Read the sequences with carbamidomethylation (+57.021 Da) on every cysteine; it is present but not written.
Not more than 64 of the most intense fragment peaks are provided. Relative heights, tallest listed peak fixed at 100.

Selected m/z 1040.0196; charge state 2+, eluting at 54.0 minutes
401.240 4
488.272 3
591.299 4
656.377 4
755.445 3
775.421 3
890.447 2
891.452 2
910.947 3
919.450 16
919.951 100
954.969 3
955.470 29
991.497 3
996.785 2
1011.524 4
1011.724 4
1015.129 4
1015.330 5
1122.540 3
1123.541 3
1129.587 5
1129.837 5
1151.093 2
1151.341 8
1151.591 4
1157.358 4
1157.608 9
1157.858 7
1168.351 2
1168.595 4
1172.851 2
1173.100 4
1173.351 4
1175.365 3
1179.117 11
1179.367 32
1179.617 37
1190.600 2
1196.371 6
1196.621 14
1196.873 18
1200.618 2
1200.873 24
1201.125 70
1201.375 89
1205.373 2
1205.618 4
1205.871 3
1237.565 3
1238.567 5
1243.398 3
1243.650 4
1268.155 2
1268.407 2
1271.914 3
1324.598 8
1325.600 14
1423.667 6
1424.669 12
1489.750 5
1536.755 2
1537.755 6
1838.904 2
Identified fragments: y5 = 591.299 | y7 +AL = 775.421 | y8 +D = 890.447 | y9 +T = 991.497 | y10 +M = 1122.540 | y11 +D = 1237.565 | y12 +S = 1324.598 | y13 +V = 1423.667 | y14 +I = 1536.755 | y17++ +PGF = 919.450 | y18++ +A = 954.969 | b7 = 656.377 | b8 +V = 755.445 | y8 M+1 = 891.452 | y10 M+1 = 1123.541
Best candidate: AVAPGFIVSDMTDALSDELK [90%]
Modified residues: none; Molecular formula: C91H147N21O32S; Error: +0.2 ppm; Bonds covered: 11 of 19; Protein match: 3-oxoacyl-[acyl-carrier-protein] reductase FabG (fabG, P0A0H9); Taxon: Staphylococcus aureus; Peptide ends: one end was not made by the enzyme

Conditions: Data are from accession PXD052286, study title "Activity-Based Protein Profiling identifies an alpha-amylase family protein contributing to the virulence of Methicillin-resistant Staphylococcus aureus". Organism(s): Staphylococcus aureus. Sample conditions: strain: USA300 JE2; material: cells; medium: tryptic soy agar with 100 mM MgCl2; time: 24 h growth; extract: streptavidin enrichment of probe-labelled proteins. Digestion of the proteins employed trypsin. The measurements used LTQ Orbitrap as the mass spectrometer and CID for fragmentation.